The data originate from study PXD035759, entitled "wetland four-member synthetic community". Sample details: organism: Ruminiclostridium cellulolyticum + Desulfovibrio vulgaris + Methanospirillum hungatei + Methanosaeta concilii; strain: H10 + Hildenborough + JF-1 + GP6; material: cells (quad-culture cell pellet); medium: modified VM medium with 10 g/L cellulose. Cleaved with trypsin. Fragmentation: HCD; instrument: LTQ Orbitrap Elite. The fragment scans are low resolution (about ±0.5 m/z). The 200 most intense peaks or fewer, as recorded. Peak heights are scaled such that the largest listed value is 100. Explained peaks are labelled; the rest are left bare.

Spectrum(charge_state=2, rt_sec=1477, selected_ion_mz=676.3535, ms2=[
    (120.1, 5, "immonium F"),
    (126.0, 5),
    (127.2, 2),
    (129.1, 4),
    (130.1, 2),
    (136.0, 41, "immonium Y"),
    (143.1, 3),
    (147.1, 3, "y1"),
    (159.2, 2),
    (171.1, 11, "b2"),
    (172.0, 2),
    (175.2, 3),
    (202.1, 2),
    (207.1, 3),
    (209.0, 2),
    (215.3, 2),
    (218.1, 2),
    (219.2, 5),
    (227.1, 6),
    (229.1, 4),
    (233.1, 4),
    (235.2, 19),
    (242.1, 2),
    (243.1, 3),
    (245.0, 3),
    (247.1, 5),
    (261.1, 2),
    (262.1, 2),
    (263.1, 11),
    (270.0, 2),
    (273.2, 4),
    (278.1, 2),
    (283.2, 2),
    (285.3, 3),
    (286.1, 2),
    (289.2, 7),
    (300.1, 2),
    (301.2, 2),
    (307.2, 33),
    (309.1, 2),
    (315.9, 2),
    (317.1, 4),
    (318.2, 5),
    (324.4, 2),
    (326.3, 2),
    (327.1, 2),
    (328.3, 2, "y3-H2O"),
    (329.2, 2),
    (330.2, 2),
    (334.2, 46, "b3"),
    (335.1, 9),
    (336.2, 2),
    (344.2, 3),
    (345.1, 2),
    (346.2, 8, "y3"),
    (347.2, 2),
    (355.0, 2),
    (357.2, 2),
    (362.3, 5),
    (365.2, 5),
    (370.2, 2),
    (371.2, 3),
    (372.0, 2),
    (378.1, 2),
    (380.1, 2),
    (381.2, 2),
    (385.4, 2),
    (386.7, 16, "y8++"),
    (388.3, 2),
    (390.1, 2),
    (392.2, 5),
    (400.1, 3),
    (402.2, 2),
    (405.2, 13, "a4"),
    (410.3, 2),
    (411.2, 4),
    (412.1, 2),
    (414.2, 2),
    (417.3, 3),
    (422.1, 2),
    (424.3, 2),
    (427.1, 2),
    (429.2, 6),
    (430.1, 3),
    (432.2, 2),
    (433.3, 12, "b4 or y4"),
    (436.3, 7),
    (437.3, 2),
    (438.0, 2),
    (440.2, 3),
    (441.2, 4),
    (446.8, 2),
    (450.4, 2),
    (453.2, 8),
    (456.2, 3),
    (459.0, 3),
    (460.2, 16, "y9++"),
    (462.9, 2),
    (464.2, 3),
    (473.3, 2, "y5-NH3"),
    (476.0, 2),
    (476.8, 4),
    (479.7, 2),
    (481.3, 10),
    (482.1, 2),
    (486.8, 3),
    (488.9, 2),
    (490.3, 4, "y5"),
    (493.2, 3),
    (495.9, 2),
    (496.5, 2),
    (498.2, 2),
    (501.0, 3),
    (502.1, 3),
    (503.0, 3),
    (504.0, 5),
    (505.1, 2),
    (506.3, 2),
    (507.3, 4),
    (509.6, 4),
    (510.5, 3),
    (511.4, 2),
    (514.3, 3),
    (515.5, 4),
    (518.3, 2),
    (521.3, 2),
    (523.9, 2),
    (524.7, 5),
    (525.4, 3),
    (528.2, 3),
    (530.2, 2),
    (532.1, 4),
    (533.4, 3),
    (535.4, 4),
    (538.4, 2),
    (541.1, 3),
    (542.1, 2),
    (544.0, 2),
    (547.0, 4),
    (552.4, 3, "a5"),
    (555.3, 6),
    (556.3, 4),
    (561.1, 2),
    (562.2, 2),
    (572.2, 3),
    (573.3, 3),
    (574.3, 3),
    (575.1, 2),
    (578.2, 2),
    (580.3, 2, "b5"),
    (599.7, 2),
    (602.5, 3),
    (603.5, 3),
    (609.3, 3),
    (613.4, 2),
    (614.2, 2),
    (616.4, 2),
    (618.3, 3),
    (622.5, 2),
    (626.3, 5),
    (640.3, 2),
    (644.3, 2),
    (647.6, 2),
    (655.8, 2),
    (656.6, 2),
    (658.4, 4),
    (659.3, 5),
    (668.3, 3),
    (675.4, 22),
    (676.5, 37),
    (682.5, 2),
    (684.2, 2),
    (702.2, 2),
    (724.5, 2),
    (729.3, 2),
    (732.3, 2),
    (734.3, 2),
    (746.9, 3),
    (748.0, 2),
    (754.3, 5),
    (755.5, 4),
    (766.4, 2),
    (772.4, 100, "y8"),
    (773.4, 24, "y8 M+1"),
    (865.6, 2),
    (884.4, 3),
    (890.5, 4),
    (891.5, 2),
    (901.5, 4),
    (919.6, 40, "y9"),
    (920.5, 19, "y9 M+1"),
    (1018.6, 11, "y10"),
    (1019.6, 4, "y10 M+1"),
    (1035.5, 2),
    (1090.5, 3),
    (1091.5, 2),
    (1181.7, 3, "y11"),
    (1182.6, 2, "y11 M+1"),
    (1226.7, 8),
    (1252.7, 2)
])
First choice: VAYVFPGQGSQAK, 99%
Chemical formula: C62H94N16O18; Error: -0.6 ppm; Explained intensity: 38%; Backbone bonds with an ion: 7 of 12; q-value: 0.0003; Organism: Ruminiclostridium cellulolyticum; Stretches of unproven order: V1-A2, P6-Q8, G9-S10, Q11-A12